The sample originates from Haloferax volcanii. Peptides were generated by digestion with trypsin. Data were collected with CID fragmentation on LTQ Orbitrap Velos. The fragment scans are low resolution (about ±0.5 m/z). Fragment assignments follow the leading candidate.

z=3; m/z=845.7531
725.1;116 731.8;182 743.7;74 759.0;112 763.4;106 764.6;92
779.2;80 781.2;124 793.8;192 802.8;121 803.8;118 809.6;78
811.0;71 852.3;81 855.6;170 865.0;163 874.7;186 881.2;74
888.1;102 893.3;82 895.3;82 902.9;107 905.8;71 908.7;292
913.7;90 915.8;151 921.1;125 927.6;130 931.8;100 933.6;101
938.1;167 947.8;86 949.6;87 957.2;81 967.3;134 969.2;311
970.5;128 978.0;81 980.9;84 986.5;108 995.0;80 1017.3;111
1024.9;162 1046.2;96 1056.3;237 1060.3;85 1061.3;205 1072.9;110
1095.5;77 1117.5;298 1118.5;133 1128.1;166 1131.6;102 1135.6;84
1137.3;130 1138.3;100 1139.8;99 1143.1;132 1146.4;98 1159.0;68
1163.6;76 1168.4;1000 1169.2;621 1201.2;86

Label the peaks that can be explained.
1168.4 y20^2+ | 1117.5 y19^2+ | 1024.9 b18^2+ or y17^2+ | 967.3 y16^2+ | 1060.3 y18^2+

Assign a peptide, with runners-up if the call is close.
1. TVTDADETVELERPEILHIEPE (0.99)

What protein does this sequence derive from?
M24 family metallopeptidase (JK351_13430, A0A8T5C4A3), residues 347 to 368; it is shared, with other genes numbering 1.

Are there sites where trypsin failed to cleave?
Missed sites: 0.

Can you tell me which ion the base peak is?
At m/z 1168.4: y20^2+, corresponding to the last 20 residues (TDADETVELERPEILHIEPE), charge 2+.

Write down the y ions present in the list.
y16, y18, y19 and y20.